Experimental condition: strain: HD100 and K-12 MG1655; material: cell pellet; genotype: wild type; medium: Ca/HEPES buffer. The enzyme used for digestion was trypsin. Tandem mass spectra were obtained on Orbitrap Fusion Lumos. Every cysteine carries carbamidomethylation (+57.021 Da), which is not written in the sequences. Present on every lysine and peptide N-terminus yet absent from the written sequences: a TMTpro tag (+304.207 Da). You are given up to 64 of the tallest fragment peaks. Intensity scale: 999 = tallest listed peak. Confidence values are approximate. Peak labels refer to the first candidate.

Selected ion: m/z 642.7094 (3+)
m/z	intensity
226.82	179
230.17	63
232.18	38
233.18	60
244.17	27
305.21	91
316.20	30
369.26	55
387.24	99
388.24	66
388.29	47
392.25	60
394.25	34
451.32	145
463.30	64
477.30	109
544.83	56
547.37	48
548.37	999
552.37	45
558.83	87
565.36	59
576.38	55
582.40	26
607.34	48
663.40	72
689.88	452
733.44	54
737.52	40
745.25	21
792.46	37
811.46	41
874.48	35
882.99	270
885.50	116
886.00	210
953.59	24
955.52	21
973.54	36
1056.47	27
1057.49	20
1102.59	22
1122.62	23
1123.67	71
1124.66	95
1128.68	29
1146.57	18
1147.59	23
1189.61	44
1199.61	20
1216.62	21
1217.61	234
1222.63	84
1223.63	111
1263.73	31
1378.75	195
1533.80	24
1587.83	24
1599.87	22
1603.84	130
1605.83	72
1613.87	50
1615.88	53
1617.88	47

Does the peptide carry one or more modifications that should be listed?
Modifications to report: none.

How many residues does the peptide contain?
Its length is 8 residues.

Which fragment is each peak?
- y1, 451.32
- y2, 548.37
- y3, 663.40
- y5, 973.54
- y6, 1102.59
- y7, 1189.61
- b1, 737.52
- b1^2+, 369.26
- b3, 953.59
- b3^2+, 477.30
- b4^2+, 558.83
- b5, 1263.73
- b6, 1378.75
- b6^2+, 689.88
- y4-H2O, 792.46
- y5-H2O, 955.52
- tag ion, 305.21

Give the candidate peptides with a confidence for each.
KSEYFDPK
Probability correct: 99%
Not ruled out: none found